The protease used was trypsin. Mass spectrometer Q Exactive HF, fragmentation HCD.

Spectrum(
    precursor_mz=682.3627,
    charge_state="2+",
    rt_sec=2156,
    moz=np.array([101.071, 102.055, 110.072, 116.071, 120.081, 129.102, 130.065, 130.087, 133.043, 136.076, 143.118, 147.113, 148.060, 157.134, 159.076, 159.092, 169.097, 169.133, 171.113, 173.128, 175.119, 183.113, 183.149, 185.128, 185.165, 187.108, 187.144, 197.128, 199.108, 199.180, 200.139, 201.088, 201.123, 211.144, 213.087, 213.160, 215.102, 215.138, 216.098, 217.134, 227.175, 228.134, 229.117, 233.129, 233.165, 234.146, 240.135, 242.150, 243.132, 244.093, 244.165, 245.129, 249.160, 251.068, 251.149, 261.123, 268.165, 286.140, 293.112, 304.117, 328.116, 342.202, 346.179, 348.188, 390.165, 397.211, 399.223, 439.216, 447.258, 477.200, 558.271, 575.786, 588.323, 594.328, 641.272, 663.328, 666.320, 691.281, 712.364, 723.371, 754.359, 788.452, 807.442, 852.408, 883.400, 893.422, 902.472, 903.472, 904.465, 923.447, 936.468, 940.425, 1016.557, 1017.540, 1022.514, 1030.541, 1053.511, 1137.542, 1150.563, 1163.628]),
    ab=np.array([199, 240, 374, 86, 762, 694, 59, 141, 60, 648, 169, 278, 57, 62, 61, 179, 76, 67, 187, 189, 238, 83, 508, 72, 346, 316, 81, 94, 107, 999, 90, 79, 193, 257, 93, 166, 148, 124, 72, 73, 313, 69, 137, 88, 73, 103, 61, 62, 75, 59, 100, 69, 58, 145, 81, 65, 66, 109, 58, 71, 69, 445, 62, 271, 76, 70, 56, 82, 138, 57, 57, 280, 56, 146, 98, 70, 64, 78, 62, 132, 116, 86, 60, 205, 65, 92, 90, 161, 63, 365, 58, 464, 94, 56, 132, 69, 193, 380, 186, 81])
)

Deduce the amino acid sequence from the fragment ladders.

Precursor m/z = 682.3627, charge = 2+, neutral mass = 1362.711 Da.

The y series goes from the C-terminus, and its starting value is water plus a proton (19.018):
y1 147.113: +128.095 = K
y2 234.146: +87.033 = S
y3 348.188: +114.042 = N
y4 447.258: +99.070 = V
y5 594.328: +147.070 = F
y6 723.371: +129.043 = E
y7 852.408: +129.037 = E
y8 923.447: +71.039 = A
y9 1022.514: +99.067 = V
y10 1137.542: +115.028 = D
How far from the last y ion to MH+? 226.18 = a gap consistent with L/I + L/I

b ions read from the N-terminal end; the starting point is a proton (1.007):
b2 227.175: +226.168 = a gap consistent with L/I + L/I
b3 342.202: +115.027 = D

What the steps support is [gap 226.168]DVAEEFVNSK; they leave the rest open.

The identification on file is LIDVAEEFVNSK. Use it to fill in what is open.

226.168 = LI (calculated 226.168)
The peptide's calculated mass is 1362.703 Da.

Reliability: high, 99%
Peak identities: 102.055 -> Imm-E | 120.081 -> Imm-F | 129.102 -> y1-H2O | 130.087 -> y1-NH3 | 147.113 -> y1 | 199.180 -> a2 | 227.175 -> b2 | 234.146 -> y2 | 286.140 -> internal DVA | 342.202 -> b3 | 348.188 -> y3 | 399.223 -> internal IDVA | 447.258 -> y4 | 477.200 -> internal AEEF | 594.328 -> y5 | 723.371 -> y6 | 852.408 -> y7 | 923.447 -> y8 | 1022.514 -> y9 | 1137.542 -> y10